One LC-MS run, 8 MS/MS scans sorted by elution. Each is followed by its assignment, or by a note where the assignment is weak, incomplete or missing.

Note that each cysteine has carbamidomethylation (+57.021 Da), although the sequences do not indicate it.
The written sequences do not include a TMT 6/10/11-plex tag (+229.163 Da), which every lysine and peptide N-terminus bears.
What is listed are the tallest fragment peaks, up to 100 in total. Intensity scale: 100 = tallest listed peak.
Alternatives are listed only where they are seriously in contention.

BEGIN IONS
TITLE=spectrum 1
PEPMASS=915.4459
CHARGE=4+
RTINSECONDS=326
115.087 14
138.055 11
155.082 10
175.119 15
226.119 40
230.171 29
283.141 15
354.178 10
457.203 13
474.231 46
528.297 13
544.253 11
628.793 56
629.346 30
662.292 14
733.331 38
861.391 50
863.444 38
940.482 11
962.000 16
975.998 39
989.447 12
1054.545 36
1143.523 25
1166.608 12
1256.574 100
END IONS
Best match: GPSGTP[Oxidation]GPDGNKGEPGAVGPAGAP[Oxidation]GPQGAAGMP[Oxidation]GER
Match confidence: very low
Precursor neutral mass: 3657.754 Da
Ion assignments: 155.082: internal GP, 175.119: y1, 226.119: internal PQ, 230.171: whole tag, 283.141: internal GPQ, 354.178: internal PQGA, 457.203: y4-NH3, 474.231: y4, 528.297: b4, 628.793: y13 2+, 629.346: b5, 662.292: y6, 733.331: y7, 861.391: y9, 863.444: b14 2+, 940.482: b16 2+, 975.998: b17 2+, 989.447: y10, 1143.523: y12, 1166.608: b22 2+, 1256.574: y13

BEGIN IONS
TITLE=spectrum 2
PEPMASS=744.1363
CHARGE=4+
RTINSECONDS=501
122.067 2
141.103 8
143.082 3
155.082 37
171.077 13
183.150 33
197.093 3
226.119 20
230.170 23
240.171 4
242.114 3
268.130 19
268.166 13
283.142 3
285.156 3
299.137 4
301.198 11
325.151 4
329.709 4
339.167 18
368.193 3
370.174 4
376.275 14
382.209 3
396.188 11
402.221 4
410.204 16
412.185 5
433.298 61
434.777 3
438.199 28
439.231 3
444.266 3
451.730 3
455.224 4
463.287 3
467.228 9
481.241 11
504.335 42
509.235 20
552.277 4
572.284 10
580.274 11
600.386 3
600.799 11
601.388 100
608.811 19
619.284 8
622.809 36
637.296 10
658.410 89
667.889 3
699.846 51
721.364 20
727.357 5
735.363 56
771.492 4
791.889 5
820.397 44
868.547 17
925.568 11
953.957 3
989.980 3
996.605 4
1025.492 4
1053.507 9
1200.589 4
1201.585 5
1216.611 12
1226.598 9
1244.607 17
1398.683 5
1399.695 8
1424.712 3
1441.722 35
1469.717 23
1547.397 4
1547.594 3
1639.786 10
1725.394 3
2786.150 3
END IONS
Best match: GDRGETGPSGTPGAP[Oxidation]GPP[Oxidation]GAAGPIGPAGK
Match confidence: moderate
Precursor neutral mass: 2972.516 Da
Ion assignments: 143.082: internal AA, 155.082: internal GP, 171.077: internal P[Oxidation]G, 226.119: internal PGA, 230.170: whole tag, 242.114: internal GPS, 268.130: internal P[Oxidation]GP, 268.166: internal GPI, 283.142: internal GPAG, 299.137: internal GPSG, 301.198: y4 2+, 325.151: internal GPP[Oxidation]G, 329.709: y5 2+, 339.167: internal PGAP[Oxidation], 370.174: internal P[Oxidation]GAAG, 376.275: y1, 396.188: internal PGAP[Oxidation]G, 402.221: b2, 410.204: internal PP[Oxidation]GAA, 433.298: y2, 434.777: y7 2+, 438.199: internal P[Oxidation]GPP[Oxidation]G, 451.730: b7 2+, 463.287: y8 2+, 467.228: internal PP[Oxidation]GAAG, 504.335: y3, 509.235: internal P[Oxidation]GPP[Oxidation]GA, 572.284: b10 2+, 601.388: y4, 622.809: b11 2+, 658.410: y5, 667.889: y13 2+, 699.846: b13 2+, 727.357: b5-NH3, 735.363: b14 2+, 771.492: y6, 791.889: b15 2+, 820.397: b16 2+, 868.547: y7, 925.568: y8, 953.957: b19 2+, 996.605: y9, 1053.507: b22 2+, 1216.611: a11, 1226.598: b11-H2O, 1244.607: b11, 1398.683: b13, 1399.695: b13 isotope, 1441.722: a14, 1469.717: b14, 1639.786: b16

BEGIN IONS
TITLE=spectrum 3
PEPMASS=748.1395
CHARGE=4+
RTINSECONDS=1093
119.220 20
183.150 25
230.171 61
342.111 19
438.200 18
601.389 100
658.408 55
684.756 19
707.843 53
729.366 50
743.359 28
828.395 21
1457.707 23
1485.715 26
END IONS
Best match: GDRGETGPSGTP[Oxidation]GAP[Oxidation]GPP[Oxidation]GAAGPIGPAGK
Match confidence: very low
Precursor neutral mass: 2988.529 Da
Ion assignments: 230.171: whole tag, 438.200: internal P[Oxidation]GPP[Oxidation]G, 601.389: y4, 658.408: y5, 707.843: b13 2+, 743.359: b14 2+, 828.395: b16 2+, 1485.715: b14

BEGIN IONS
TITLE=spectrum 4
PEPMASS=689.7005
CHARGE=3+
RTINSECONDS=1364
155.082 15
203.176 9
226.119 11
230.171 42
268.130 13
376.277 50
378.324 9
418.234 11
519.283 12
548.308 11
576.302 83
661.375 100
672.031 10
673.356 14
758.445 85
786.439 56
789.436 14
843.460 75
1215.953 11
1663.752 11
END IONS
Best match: GMTGPIGPP[Oxidation]GPAGAP[Oxidation]GDK
Match confidence: moderate
Precursor neutral mass: 2066.080 Da
Ion assignments: 155.082: internal GP, 226.119: internal GPA, 230.171: whole tag, 268.130: internal GPP[Oxidation], 376.277: y1, 418.234: b2, 519.283: b3, 548.308: a4, 576.302: b4, 661.375: y4, 673.356: b5, 758.445: a6, 786.439: b6, 789.436: y6, 843.460: b7

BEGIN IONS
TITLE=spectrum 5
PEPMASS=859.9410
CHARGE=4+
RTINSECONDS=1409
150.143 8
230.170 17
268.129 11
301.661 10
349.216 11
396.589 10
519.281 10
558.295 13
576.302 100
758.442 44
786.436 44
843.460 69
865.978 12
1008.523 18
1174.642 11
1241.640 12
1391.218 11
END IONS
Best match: GMTGPIGP[Oxidation]P[Oxidation]GP[Oxidation]AGAP[Oxidation]GDKGESGAQGLVGPTGAR
Match confidence: low
Precursor neutral mass: 3435.735 Da
Ion assignments: 230.170: whole tag, 519.281: b3, 558.295: y6, 576.302: b4, 758.442: a6, 786.436: b6, 843.460: b7

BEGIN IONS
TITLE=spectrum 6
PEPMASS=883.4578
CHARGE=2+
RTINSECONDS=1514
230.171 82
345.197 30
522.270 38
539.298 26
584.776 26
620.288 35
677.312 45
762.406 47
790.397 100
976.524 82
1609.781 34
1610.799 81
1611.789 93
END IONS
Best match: DGMSGLP[Oxidation]GPIGPP[Oxidation]GPR
Match confidence: very low
Precursor neutral mass: 1764.901 Da
Ion assignments: 230.171: whole tag, 345.197: b1, 522.270: y5-NH3, 539.298: y5, 620.288: b4, 677.312: b5, 762.406: a6, 790.397: b6, 976.524: y10

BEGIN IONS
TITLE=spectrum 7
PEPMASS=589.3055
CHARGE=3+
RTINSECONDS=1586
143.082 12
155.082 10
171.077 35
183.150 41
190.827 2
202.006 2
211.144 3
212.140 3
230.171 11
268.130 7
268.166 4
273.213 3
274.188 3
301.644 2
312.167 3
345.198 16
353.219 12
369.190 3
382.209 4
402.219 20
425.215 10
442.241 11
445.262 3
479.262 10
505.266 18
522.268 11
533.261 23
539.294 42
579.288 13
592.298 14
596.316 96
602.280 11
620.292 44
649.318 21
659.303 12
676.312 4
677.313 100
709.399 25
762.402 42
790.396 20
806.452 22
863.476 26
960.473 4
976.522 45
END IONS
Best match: DGMSGLP[Oxidation]GPIGPP[Oxidation]GPR
Match confidence: moderate
Precursor neutral mass: 1764.895 Da
Ion assignments: 143.082: internal P[Oxidation]G-CO, 155.082: internal GP, 171.077: internal P[Oxidation]G, 183.150: internal PI-CO, 211.144: internal PI, 230.171: whole tag, 268.130: internal P[Oxidation]GP, 268.166: internal GPI, 312.167: y3-NH3, 345.198: b1, 402.219: b2, 425.215: y4-NH3, 442.241: y4, 505.266: a3, 522.268: y5-NH3, 533.261: b3, 539.294: y5, 579.288: y6-NH3, 592.298: a4, 596.316: y6, 602.280: b4-H2O, 620.292: b4, 649.318: a5, 659.303: b5-H2O, 677.313: b5, 709.399: y7, 762.402: a6, 790.396: b6, 806.452: y8, 863.476: y9, 960.473: b8, 976.522: y10

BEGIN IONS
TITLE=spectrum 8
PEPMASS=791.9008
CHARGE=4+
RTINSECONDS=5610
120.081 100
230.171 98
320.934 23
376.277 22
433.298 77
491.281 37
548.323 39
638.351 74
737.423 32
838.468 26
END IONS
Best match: GFGFVTFENPDDAKDALEGM[Oxidation]N[Deamidated]GK at M+1
Match confidence: high
Modifications: oxidation on M20 and deamidation on N21
Molecular formula: C132[13C]12H218N29[15N]3O45S
Theoretical neutral mass: 3162.5788 Da
Share of listed intensity explained: 96%
Backbone bonds with an ion: 7 of 22
Precursor neutral mass: 3163.574 Da (M+1 peak)
Residues whose order the peaks leave open: G1-G3, F7-M20
Ion assignments: 120.081: imm. F, 230.171: whole tag, 376.277: y1, 433.298: y2, 491.281: b3, 548.323: y3, 638.351: b4, 737.423: b5, 838.468: b6

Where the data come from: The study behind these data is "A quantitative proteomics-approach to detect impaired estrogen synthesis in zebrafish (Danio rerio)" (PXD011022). Material from Danio rerio was analysed. Sample conditions: material: testis; time: 21 days exposure. Enzymatic digestion was performed using trypsin. Source instrument: Q Exactive.